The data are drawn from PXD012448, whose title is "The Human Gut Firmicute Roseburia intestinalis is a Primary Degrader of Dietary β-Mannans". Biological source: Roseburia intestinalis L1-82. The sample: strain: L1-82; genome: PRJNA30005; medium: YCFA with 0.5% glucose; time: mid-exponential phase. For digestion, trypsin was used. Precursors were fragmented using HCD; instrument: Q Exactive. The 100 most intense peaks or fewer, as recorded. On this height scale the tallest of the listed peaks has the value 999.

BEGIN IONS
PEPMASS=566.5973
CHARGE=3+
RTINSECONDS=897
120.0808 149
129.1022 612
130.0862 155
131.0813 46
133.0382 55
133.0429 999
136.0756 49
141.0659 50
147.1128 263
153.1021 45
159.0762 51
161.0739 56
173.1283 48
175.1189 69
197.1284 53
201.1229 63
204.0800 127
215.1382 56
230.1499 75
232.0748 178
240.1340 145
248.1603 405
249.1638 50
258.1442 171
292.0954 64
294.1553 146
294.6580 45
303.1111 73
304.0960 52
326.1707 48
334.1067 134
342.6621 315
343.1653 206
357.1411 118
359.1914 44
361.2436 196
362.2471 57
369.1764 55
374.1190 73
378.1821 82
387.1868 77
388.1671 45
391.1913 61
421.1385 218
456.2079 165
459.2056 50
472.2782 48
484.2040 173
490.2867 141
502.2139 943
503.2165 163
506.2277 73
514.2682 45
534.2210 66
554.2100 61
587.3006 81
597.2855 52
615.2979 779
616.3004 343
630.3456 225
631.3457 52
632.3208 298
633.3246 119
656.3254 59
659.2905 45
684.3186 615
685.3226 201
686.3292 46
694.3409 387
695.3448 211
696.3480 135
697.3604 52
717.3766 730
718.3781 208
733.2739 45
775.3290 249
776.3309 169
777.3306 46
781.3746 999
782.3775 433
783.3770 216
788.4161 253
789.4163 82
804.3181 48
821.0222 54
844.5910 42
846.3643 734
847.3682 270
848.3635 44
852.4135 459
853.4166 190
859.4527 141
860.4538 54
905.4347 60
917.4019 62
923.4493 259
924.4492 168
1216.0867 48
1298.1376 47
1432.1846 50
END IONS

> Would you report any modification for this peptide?
Yes, carbamidomethylation on C6 and oxidation on M11.

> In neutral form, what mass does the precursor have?
Evaluating 3 × (m/z − 1.00728) gives 1696.770 Da.

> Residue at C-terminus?
K (lysine).

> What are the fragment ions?
- y1, 147.1128
- y2, 248.1603
- y3, 361.2436
- y4, 490.2867
- y6, 694.3409
- y7, 781.3746
- y7²⁺, 391.1913
- y8, 852.4135
- y9, 923.4493
- b2, 258.1442
- b3, 387.1868
- b4, 502.2139
- b5, 615.2979
- b6, 775.3290
- b6²⁺, 388.1671
- b7, 846.3643
- b8, 917.4019
- b8²⁺, 459.2056
- y1-H2O, 129.1022
- y1-NH3, 130.0862
- y4-H2O, 472.2782
- y6-CH4SO, 630.3456
- y7-CH4SO, 717.3766
- y8-CH4SO, 788.4161
- y9-CH4SO, 859.4527
- y9-H2O, 905.4347
- b2-H2O, 240.1340
- b3-H2O, 369.1764
- b4-H2O, 484.2040
- b5-H2O, 597.2855
- a2, 230.1499
- a3, 359.1914
- a5, 587.3006
- internal AS-CO, 131.0813
- internal AS-H2O, 141.0659
- internal AS, 159.0762
- internal IT-H2O, 197.1284
- internal C[Carbamidomethyl]A-CO, 204.0800
- internal IT, 215.1382
- internal C[Carbamidomethyl]A, 232.0748
- internal SGM[Oxidation], 292.0954
- internal C[Carbamidomethyl]AA, 303.1111
- internal GM[Oxidation]E, 334.1067
- internal EED, 374.1190
- internal SGM[Oxidation]E, 421.1385
- immonium C(cam), 133.0429
- y2+i, 249.1638
- y3+i, 362.2471
- b4+i, 503.2165
- b5+i, 616.3004
- y6-CH4SO+i, 631.3457
- y6+i, 695.3448
- y6+2i, 696.3480
- y7-CH4SO+i, 718.3781
- b6+i, 776.3309
- b6+2i, 777.3306
- y7+i, 782.3775
- y7+2i, 783.3770
- y8-CH4SO+i, 789.4163
- b7+i, 847.3682
- y8+i, 853.4166
- y9-CH4SO+i, 860.4538
- y9+i, 924.4492

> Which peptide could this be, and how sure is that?
KEEDIC[Carbamidomethyl]AASGM[Oxidation]EITK
Certainty: near certain

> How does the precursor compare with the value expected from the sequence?
Calculation gives m/z 566.5955, hence an error of +3.1 ppm.

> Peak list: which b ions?
b2, b3, b4, b5, b6, b7 and b8.

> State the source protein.
6-phosphogluconolactonase (pgl_2, C7GD36), residues 242 to 256.